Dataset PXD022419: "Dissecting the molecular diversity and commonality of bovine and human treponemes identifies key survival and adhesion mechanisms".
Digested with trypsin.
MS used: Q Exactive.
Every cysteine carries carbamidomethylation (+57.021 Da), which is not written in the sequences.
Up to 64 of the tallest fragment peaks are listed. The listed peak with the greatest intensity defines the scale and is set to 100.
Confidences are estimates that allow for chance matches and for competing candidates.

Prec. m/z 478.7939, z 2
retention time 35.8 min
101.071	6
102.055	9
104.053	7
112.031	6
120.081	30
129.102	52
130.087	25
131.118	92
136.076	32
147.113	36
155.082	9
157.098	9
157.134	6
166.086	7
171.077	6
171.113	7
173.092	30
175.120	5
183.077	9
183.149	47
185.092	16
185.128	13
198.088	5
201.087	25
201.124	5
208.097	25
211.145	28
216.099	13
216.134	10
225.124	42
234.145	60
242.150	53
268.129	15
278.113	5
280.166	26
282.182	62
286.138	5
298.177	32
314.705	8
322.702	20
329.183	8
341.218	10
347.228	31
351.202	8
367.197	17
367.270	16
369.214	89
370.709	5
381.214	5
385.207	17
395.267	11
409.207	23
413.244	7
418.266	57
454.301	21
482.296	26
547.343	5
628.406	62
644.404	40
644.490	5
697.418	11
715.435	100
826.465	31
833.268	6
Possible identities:
  IQSPIALSK [99%]
Modified residues: none
Elemental formula: C43H77N11O13
Calculated mass: 955.5702 Da
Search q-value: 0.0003
Neutral mass: 955.573 Da
Order not fixed by the main ion series: I1-Q2, P4-I5
Assigned peaks:
y7	715.435
internal SPIA	369.214
y6	628.406
internal PIA	282.182
y2	234.145
y4	418.266
b2	242.150
y1-H2O	129.102
b2-NH3	225.124
y1	147.113
internal SPI	298.177
y3	347.228
y8-NH3	826.465
internal PIALS	482.296
internal SPI-H2O	280.166
y1-NH3	130.087
b4-NH3	409.207
internal PIAL	395.267
y2-H2O	216.134
y6^2	314.705
b3	329.183
y8-H2O^2	413.244
imm. Q	101.071
y4-NH3^2	201.124